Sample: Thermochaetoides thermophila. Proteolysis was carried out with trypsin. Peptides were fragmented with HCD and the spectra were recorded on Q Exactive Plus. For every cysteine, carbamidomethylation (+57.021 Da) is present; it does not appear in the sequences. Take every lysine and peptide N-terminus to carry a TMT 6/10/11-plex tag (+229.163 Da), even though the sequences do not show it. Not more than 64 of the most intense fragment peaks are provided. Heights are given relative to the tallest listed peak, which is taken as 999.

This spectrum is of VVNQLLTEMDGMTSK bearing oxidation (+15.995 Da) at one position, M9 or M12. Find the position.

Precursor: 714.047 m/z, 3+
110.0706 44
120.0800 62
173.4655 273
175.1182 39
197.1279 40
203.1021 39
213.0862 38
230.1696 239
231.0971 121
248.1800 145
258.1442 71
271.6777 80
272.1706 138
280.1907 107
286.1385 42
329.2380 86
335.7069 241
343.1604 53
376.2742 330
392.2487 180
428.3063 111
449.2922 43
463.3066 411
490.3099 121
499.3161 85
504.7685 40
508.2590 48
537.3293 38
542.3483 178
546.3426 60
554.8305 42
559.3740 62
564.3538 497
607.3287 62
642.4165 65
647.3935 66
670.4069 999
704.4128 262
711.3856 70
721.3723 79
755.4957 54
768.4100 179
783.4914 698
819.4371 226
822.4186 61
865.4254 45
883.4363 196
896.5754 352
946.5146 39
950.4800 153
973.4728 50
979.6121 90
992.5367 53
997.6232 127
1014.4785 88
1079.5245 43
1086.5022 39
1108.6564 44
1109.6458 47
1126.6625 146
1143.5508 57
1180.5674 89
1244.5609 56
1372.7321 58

VVNQLLTEMDGM[+15.9949]TSK, with M12 as the site. The site that agrees with y(4) at 711.3856, y(5) at 768.4100 and y(6) at 883.4363 is M12 and not M9.

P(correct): 99%
Peak identities: 670.41 -> b(4) | 783.49 -> b(5) | 564.35 -> y(3) | 463.31 -> y(2) | 896.58 -> b(6) | 376.27 -> y(1) | 704.41 -> y(5)-CH4SO | 230.17 -> cleaved tag | 819.44 -> y(6)-CH4SO | 883.44 -> y(6) | 768.41 -> y(5) | 542.35 -> b(3) | 950.48 -> y(7)-CH4SO | 1126.66 -> b(8) | 997.62 -> b(7) | 231.10 -> TE internal | 428.31 -> b(2) | 979.61 -> b(7)-H2O | 1180.57 -> y(9)-CH4SO | 1014.48 -> y(7) | 329.24 -> b(1) | 711.39 -> y(4) | 647.39 -> y(4)-CH4SO | 642.42 -> a(4) | 546.34 -> y(3)-H2O | 1372.73 -> b(10) | 1244.56 -> y(9) | 755.50 -> a(5) | 1109.65 -> b(8)-NH3 | 865.43 -> y(6)-H2O | 1108.66 -> b(8)-H2O | 1079.52 -> y(8)-CH4SO | 203.10 -> TE-CO internal | 213.09 -> TE-H2O internal